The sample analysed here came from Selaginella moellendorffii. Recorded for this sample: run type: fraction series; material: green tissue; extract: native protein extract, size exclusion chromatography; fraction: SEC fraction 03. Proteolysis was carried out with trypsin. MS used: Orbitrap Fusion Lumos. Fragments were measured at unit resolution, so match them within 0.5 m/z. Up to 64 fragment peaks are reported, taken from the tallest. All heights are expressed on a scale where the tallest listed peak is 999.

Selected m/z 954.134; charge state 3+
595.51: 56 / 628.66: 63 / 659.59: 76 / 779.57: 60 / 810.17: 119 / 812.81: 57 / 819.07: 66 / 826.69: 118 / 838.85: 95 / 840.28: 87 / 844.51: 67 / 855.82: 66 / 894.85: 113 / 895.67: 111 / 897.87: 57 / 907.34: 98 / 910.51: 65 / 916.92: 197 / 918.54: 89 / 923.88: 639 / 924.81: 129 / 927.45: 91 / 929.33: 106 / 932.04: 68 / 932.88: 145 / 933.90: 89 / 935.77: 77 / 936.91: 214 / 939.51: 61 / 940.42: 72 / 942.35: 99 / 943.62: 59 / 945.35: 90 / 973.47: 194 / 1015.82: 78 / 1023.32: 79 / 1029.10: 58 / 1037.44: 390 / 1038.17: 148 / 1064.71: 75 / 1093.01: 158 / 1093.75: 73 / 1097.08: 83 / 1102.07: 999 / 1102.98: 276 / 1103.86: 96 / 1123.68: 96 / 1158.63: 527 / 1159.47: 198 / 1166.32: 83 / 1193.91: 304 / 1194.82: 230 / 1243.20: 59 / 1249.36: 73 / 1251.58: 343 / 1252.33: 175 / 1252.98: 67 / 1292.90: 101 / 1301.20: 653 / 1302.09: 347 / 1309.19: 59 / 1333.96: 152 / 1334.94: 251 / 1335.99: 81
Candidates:
1) LM[Oxidation]VDAIEQVGGIFVITADHGNAEDMAK (90%)
Chemical formula: C123H198N32O42S2 | Theoretical neutral mass: 2859.3783 Da | Explained intensity: 29% | Bonds covered: 9 of 26 | Precursor neutral mass: 2859.380 Da | Order taken from the database: L1-V3, A5-E7, G11-I12, F13-T16, A17-D18, H19-K27
Fragment annotation:
595.51: 56 <?> / 628.66: 63 <?> / 659.59: 76 <?> / 779.57: 60 <?> / 810.17: 119 <y15++> / 812.81: 57 <?> / 819.07: 66 <?> / 826.69: 118 <?> / 838.85: 95 <?> / 840.28: 87 <?> / 844.51: 67 <?> / 855.82: 66 <?> / 894.85: 113 <y17++> / 895.67: 111 <?> / 897.87: 57 <?> / 907.34: 98 <?> / 910.51: 65 <?> / 916.92: 197 <?> / 918.54: 89 <?> / 923.88: 639 <y18++> / 924.81: 129 <?> / 927.45: 91 <?> / 929.33: 106 <?> / 932.04: 68 <?> / 932.88: 145 <?> / 933.90: 89 <?> / 935.77: 77 <?> / 936.91: 214 <?> / 939.51: 61 <?> / 940.42: 72 <?> / 942.35: 99 <?> / 943.62: 59 <?> / 945.35: 90 <b18++> / 973.47: 194 <y19++> / 1015.82: 78 <?> / 1023.32: 79 <?> / 1029.10: 58 <?> / 1037.44: 390 <y20++> / 1038.17: 148 <?> / 1064.71: 75 <?> / 1093.01: 158 <?> / 1093.75: 73 <?> / 1097.08: 83 <?> / 1102.07: 999 <?> / 1102.98: 276 <?> / 1103.86: 96 <?> / 1123.68: 96 <?> / 1158.63: 527 <y11> / 1159.47: 198 <y11 iso1> / 1166.32: 83 <?> / 1193.91: 304 <y23++> / 1194.82: 230 <?> / 1243.20: 59 <?> / 1249.36: 73 <?> / 1251.58: 343 <y24++> / 1252.33: 175 <?> / 1252.98: 67 <?> / 1292.90: 101 <?> / 1301.20: 653 <?> / 1302.09: 347 <?> / 1309.19: 59 <?> / 1333.96: 152 <?> / 1334.94: 251 <?> / 1335.99: 81 <?>